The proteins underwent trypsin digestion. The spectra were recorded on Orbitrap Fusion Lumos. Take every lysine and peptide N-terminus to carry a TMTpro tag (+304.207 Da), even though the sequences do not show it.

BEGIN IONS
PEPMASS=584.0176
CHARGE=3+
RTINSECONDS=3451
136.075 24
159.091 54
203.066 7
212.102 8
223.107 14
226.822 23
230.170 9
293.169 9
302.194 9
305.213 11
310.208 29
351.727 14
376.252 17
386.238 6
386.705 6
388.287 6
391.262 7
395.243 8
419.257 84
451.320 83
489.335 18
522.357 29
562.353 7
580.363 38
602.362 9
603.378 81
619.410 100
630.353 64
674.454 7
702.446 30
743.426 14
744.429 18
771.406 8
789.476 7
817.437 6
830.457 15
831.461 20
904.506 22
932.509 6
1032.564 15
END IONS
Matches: {"AINVSDQVPAK": "99%"}
Modifications: only the fixed ones
Cleavages seen: 10 of 10
Neutral mass: 1749.031 Da
Annotated peaks: 203.07 (int. SD); 305.21 (cleaved tag); 310.21 (y3^2+); 376.25 (b1); 451.32 (y1); 489.34 (b2); 522.36 (y2); 603.38 (b3); 619.41 (y3); 674.45 (a4); 702.45 (b4); 789.48 (b5); 904.51 (b6); 1032.56 (b7)